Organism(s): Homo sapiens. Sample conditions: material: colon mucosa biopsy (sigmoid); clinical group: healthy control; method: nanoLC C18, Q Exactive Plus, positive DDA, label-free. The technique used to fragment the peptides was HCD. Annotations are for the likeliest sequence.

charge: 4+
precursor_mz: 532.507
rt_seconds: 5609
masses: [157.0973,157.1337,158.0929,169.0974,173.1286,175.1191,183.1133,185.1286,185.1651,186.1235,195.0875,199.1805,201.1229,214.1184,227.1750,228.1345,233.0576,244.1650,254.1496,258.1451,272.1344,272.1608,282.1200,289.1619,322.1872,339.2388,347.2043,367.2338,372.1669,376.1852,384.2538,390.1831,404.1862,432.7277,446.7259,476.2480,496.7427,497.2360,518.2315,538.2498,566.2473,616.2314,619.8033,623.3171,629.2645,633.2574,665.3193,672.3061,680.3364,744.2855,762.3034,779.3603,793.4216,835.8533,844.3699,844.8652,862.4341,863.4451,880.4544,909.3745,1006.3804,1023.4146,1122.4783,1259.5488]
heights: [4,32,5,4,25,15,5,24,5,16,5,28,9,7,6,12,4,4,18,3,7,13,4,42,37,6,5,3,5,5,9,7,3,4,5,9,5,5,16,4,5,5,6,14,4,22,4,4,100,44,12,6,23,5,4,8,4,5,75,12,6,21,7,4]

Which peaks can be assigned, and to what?
175.1191 (y1 +R) | 289.1619 (y2 +N) | 404.1862 (y3 +D) | 518.2315 (y4 +N) | 633.2574 (y5 +D) | 762.3034 (y6 +E) | 909.3745 (y7 +F) | 1023.4146 (y8 +N) | 1122.4783 (y9 +V) | 1259.5488 (y10 +H) | 844.3699 (y14^2) | 227.1750 (b2 +II) | 158.0929 (y1-17) | 272.1344 (y2-17) | 616.2314 (y5-17) | 744.2855 (y6-18) | 1006.3804 (y8-17) | 835.8533 (y14-17^2) | 199.1805 (a2) | 282.1200 (int GHS) | 372.1669 (int HSF)

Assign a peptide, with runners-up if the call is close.
#1 IINVGHSFHVNFEDNDNR (firm)

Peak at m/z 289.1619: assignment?
m/z 289.1619 represents y2, namely the last 2 residues (NR), charge 1+.

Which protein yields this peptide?
Carbonic anhydrase 1 (CA1, P00915), residues 60 to 77.